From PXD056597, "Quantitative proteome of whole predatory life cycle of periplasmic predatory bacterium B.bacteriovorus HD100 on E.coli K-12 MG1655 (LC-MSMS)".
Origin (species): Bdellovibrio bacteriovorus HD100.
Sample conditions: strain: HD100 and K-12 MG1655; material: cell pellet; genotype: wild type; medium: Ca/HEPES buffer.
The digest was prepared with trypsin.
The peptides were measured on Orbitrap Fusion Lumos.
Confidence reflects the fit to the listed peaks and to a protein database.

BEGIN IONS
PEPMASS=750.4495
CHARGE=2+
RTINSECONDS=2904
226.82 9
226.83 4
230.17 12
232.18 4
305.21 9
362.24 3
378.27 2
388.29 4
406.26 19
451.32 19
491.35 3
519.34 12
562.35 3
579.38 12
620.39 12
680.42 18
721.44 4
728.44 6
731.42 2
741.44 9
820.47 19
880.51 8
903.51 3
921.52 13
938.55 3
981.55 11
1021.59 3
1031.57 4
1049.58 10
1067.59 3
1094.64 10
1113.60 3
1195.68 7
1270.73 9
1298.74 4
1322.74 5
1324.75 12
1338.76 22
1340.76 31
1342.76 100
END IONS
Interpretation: (tmtpro)-TLTEATQK(tmtpro)
Estimated probability: 0.99
Alternative assignments: nothing close
Modified residues: a TMTpro tag on the N-terminus and a TMTpro tag on K8
Elemental formula: C53[13C]14H116N12[15N]4O21
Precursor error: -0.5 ppm
Source protein: Chromosome partitioning protein (B9G79_00195, A0A1Z3N3N8)
Location: 70-77
Taxon: Bdellovibrio bacteriovorus
Stretches of unproven order: E4-A5
Labelled peaks: tag ion 305.21, a1 378.27, b1 406.26, y1 451.32, a2 491.35, b2 519.34, y2-NH3 562.35, y2 579.38, b3 620.39, y3 680.42, b4-H2O 731.42, precursor-H2O²⁺ 741.44, b5 820.47, y5 880.51, b6-H2O 903.51, b6 921.52, y6 981.55, a7 1021.59, b7-H2O 1031.57, b7 1049.58, y7 1094.64